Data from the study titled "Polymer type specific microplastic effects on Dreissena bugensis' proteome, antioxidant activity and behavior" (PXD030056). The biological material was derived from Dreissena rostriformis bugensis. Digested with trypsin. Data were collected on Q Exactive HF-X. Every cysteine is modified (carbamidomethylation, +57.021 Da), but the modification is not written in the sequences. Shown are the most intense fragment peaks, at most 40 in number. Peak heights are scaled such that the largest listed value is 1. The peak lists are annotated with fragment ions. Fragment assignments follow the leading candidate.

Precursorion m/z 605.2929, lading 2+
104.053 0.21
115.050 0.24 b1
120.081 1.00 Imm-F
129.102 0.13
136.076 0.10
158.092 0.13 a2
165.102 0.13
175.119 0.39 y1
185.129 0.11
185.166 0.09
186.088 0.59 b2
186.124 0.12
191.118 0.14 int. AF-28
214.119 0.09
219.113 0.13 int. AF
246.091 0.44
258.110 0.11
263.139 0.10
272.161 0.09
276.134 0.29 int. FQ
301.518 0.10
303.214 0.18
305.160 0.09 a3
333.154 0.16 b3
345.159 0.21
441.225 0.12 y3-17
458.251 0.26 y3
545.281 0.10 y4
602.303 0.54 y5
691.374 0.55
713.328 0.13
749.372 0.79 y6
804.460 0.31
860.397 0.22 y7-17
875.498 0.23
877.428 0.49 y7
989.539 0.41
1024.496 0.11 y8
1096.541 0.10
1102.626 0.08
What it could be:
1) (carb)-AAFQFGSPWR [0.90]
Molecular formula: C57H76N16O14; Calculated monoisotopic mass: 1208.5727 Da; Explained intensity: 59%; Bonds covered: 8 of 9; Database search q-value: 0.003; Measured neutral mass: 1208.571 Da; Residues whose order the peaks leave open: P8-W9